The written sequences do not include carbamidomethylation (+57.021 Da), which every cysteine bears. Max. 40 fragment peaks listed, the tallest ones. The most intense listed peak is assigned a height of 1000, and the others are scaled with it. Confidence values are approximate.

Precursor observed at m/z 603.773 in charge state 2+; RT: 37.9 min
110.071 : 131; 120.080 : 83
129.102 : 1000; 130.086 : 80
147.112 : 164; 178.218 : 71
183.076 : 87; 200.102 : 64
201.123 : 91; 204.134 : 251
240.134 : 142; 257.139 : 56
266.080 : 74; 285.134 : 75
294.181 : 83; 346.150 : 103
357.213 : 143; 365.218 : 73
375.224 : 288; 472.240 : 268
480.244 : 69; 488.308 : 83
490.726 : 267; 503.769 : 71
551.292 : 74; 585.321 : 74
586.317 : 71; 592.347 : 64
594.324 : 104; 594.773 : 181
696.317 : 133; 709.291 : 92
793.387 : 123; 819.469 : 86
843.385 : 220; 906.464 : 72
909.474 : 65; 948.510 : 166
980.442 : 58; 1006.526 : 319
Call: EPHFTDFEGK (prob. 0.99)
Explained intensity: 50%; Cleavages seen: 6 of 9; Protein match: Sodium-coupled neutral amino acid transporter 3 (SLC38A3, Q99624); Observed mass: 1205.531 Da; Order not shown by the fragments: E1-P2, T5-D6, F7-E8
Peak assignments:
110.071: H immonium
120.080: F immonium
129.102: y1-H2O
130.086: y1-NH3
147.112: y1
204.134: y2
346.150: b3-H2O
480.244: y4
490.726: y8(2+)
594.773: prec-H2O(2+)
696.317: y6
709.291: b6-H2O
843.385: y7
980.442: y8
Further peaks fit a co-eluting peptide: EKENLVQAFK [z=2] - y2 294.181, y3 365.218, y5 592.347, y7 819.469, y8 948.510

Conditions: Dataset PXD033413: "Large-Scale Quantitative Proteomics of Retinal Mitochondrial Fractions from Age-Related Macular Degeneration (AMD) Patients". The origin of the sample is Homo sapiens. Sample details: material: retinal pigment epithelium, organelle-enriched fraction; clinical group: early AMD (Minnesota Grading System stage 2). The peptides come from proteins digested with trypsin. Run on Orbitrap Fusion Lumos.